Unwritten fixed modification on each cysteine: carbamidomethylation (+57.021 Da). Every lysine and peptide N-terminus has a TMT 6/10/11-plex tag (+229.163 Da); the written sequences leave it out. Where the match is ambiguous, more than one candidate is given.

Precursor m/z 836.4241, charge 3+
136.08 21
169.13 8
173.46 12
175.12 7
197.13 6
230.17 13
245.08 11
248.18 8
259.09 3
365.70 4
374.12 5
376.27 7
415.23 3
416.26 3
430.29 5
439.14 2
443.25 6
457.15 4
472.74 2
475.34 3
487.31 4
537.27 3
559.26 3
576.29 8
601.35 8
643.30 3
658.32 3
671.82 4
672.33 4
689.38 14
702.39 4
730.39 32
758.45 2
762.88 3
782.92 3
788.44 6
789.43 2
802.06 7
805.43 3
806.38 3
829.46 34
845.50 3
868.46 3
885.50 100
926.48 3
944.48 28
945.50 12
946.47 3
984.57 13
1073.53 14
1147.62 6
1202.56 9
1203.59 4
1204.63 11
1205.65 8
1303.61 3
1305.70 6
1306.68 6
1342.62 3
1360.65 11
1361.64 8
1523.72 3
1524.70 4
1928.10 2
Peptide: TVGNEVDEETGYVPVICGIAR
P(correct): 99%
Mods: only the fixed ones
Molecular formula: C105[13C]4H176N27[15N]O37S
Precursor error: -2.9 ppm
Backbone bonds with an ion: 17 of 20
Order not shown by the fragments: T1-V2, G18-A20
Peak assignments:
136.08	immonium Y
169.13	int(VP-CO)
175.12	y1
197.13	int(VP)
230.17	tag ion
245.08	int(DE)
259.09	int(EE)
374.12	int(DEE)
416.26	y4
430.29	b2
443.25	y8(2+)
487.31	b3
559.26	y5-NH3
576.29	y5
601.35	b4
689.38	y6
702.39	a5
730.39	b5
788.44	y7
829.46	b6
868.46	y8-NH3
885.50	y8
926.48	b7-H2O
944.48	b7
984.57	y9
1073.53	b8
1147.62	y10
1202.56	b9
1204.63	y11
1303.61	b10
1305.70	y12
1342.62	b11-H2O
1360.65	b11
1523.72	b12

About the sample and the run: This one is from Arabidopsis thaliana. Quantitative proteomics of Arabidopsis thaliana seedlings comparing the gr1 mutant with wild type. Samples were TMT 6-plex labelled, pooled and fractionated by high pH reverse-phase HPLC, so each run is one fraction of the mixed sample. Experimental condition: material: seedling. Cleaved with trypsin. Fragment spectra were generated by HCD and measured on Q Exactive.